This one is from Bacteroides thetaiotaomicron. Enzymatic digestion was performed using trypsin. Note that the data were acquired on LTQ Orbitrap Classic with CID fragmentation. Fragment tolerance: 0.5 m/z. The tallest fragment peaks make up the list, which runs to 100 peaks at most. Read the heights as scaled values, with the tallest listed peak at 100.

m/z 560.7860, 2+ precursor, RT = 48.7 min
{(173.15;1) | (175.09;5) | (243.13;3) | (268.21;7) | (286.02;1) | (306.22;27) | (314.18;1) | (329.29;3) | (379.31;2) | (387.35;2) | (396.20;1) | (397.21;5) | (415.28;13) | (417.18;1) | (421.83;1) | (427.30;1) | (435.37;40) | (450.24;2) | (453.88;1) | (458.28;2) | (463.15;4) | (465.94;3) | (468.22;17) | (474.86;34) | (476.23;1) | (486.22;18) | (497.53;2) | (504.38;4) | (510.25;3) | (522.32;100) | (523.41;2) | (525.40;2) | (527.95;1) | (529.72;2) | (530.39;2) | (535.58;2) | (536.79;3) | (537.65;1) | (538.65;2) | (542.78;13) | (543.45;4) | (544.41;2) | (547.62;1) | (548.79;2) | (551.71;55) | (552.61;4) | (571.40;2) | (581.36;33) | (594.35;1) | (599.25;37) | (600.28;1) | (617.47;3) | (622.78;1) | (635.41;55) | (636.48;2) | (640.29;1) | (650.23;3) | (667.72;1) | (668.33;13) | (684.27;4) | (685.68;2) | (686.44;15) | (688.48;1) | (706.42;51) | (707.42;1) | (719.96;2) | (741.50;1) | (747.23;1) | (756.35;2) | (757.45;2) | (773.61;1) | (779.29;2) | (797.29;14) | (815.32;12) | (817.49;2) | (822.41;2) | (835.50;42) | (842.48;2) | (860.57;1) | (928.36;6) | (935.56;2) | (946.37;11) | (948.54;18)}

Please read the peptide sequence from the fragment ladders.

Converting the precursor at m/z 560.7860 (2+) to neutral mass gives 1119.557 Da.

We read the y series from the C-terminus, starting from water plus a proton (19.018):
y1 175.09: +156.07 = R
y2 306.22: +131.13 = M
y3 435.37: +129.15 = E
y4 522.32: +86.95 = S
y5 635.41: +113.09 = L/I
y6 706.42: +71.01 = A
y7 835.50: +129.08 = E
y8 948.54: +113.04 = L/I
MH+ - last y ion: 172.02 = a gap consistent with A + T, or D + G

From a start of one proton (1.007), the b ions read from the N-terminal end:
b ion 415.28: +414.27 = a gap of unknown composition
b ion 486.22: +70.94 = A
b ion 686.44: +200.22 = a gap consistent with A + E, or C + P, or L/I + S, or T + V
b ion 815.32: +128.88 = E
b ion 946.37: +131.05 = M
Between the last b ion and the whole peptide (MH+ - H2O): 156.18 = R

Partial sequence: [gap 172.02]LEALSEMR. Any L could be I.

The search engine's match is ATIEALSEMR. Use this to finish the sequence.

- AT: calculated 172.085, observed 172.02
Calculated mass 1119.559 Da; observed 1119.557 Da.

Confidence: 0.99
Fragment assignments: 175.09 -> y1; 268.21 -> b3-H2O; 306.22 -> y2; 387.35 -> a4; 397.21 -> b4-H2O; 415.28 -> b4; 435.37 -> y3; 468.22 -> b5-H2O; 474.86 -> y8²⁺; 486.22 -> b5; 522.32 -> y4; 523.41 -> y4 M+1; 525.40 -> y9²⁺; 551.71 -> parent-H2O²⁺; 571.40 -> a6; 581.36 -> b6-H2O; 617.47 -> y5-H2O; 635.41 -> y5; 636.48 -> y5 M+1; 668.33 -> b7-H2O; 686.44 -> b7; 706.42 -> y6; 707.42 -> y6 M+1; 815.32 -> b8; 835.50 -> y7; 946.37 -> b9; 948.54 -> y8